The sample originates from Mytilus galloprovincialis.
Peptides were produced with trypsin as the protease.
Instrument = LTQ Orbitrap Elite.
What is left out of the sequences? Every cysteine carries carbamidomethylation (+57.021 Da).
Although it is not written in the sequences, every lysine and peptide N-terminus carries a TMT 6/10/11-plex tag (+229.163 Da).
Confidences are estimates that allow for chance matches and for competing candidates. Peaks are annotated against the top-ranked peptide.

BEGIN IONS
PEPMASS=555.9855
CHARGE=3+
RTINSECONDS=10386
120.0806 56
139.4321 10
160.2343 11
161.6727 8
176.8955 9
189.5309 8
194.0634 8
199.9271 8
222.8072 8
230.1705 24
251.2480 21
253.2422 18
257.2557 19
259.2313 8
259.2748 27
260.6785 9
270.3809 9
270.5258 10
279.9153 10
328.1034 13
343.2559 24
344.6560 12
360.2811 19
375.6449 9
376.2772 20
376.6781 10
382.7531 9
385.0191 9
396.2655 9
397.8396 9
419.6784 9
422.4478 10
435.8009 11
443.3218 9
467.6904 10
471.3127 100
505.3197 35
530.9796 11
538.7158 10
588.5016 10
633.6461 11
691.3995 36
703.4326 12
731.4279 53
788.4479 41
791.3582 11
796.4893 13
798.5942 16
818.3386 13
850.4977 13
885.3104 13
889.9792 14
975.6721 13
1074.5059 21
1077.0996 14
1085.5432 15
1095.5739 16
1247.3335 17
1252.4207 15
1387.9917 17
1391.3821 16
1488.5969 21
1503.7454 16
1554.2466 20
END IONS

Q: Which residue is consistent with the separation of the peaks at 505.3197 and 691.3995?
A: Difference 186.0798, in line with tryptophan (W) (residue mass 186.0793).

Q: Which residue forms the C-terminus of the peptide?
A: K (lysine).

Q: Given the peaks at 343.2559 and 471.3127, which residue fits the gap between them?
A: That is a gap of 128.0568, so it matches glutamine (Q) (residue mass 128.0586).

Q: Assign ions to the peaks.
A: 376.2772 is y1; 505.3197 is y2; 691.3995 is y3; 788.4479 is y4; 343.2559 is b1; 471.3127 is b2; 731.4279 is b4; 443.3218 is a2; 703.4326 is a4; 120.0806 is imm(F); 230.1705 is tag ion

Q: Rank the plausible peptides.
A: LQPYFPWEK (confidence 99%)

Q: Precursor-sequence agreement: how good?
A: Taking 555.9850 as the calculated m/z, the error equals +0.9 ppm.

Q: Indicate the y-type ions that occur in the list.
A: y1, y2, y3 and y4.